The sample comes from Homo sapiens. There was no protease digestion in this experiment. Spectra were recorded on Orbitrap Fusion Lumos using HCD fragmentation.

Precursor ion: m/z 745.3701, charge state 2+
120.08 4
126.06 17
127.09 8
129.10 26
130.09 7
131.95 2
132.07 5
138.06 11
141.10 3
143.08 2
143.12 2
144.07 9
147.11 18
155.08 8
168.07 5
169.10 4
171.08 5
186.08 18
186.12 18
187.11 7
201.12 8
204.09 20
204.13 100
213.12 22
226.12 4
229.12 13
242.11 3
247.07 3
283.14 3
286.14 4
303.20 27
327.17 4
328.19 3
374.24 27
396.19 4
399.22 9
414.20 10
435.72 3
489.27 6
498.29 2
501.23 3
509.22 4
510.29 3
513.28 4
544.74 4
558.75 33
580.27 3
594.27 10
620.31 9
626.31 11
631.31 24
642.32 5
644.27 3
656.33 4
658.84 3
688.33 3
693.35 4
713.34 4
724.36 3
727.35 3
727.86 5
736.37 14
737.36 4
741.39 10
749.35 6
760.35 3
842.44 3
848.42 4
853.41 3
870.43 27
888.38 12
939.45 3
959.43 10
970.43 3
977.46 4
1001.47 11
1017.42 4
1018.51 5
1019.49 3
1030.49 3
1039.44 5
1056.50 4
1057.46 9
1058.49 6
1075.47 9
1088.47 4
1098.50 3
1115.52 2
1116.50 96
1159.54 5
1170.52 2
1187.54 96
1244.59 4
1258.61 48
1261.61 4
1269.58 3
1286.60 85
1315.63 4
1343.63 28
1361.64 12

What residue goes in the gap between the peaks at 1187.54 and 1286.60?
Taking the difference yields 99.06, in agreement with valine (V), residue mass 99.07.

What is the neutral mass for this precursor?
1488.726 Da; that is (m/z − 1.00728) times 2.

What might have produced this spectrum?
VEGAREVEMDAVGK
Confidence: 0.99

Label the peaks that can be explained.
147.11: y1+, 204.13: y2+, 303.20: y3+, 374.24: y4+, 489.27: y5+, 620.31: y6+, 749.35: y7+, 848.42: y8+, 977.46: y9+, 1261.61: y12+, 631.31: y12++, 229.12: b2+, 286.14: b3+, 513.28: b5+, 642.32: b6+, 741.39: b7+, 870.43: b8+, 435.72: b8++, 1001.47: b9+, 1116.50: b10+, 558.75: b10++, 1187.54: b11+, 594.27: b11++, 1286.60: b12+, 1343.63: b13+, 129.10: y1-H2O+, 130.09: y1-NH3+, 186.12: y2-H2O+, 187.11: y2-NH3+, 1244.59: y12-NH3+, 724.36: b7-NH3+, 853.41: b8-NH3+, 1098.50: b10-H2O+, 1170.52: b11-NH3+, 1269.58: b12-NH3+, 201.12: a2+, 842.44: a8+, 1159.54: a11+, 1258.61: a12+, 1315.63: a13+, 736.37: p-H2O++, 247.07: internal MD